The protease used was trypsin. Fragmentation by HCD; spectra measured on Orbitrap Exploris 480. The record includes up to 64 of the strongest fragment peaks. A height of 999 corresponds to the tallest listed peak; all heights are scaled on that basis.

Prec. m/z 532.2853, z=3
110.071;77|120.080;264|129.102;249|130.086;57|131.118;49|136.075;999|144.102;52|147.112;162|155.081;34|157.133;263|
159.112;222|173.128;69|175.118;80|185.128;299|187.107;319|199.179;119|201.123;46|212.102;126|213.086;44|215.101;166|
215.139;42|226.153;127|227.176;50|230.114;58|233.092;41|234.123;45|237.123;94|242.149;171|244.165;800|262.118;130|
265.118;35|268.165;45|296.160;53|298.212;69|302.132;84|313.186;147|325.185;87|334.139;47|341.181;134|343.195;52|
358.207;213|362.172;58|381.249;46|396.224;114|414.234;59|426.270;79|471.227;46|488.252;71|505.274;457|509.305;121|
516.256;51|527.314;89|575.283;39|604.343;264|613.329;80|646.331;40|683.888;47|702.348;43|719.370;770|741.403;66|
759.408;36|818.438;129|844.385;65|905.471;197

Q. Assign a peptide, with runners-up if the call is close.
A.
* IALQTYSVDVFNPK (very high)

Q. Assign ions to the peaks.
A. 120.080 imm F, 129.102 y1-H2O+, 130.086 y1-NH3+, 136.075 imm Y, 147.112 y1+, 157.133 a2+, 159.112 int(SV-CO), 185.128 b2+, 187.107 int(SV), 212.102 int(NP), 215.101 int(VD), 226.153 y2-H2O+, 230.114 int(QT), 234.123 int(FN-CO), 237.123 int(TY-CO), 242.149 int(LQ), 244.165 y2+, 262.118 int(FN), 265.118 int(TY), 298.212 b3+, 302.132 int(SVD), 313.186 int(ALQ), 325.185 int(LQT-H2O), 341.181 y3-NH3+, 343.195 int(LQT), 358.207 y3+, 362.172 int(DVF), 414.234 int(ALQT), 426.270 b4+, 488.252 y4-NH3+, 505.274 y4+, 509.305 b5-H2O+, 527.314 b5+, 604.343 y5+, 702.348 y6-NH3+, 719.370 y6+, 759.408 b7-H2O+, 818.438 y7+, 905.471 y8+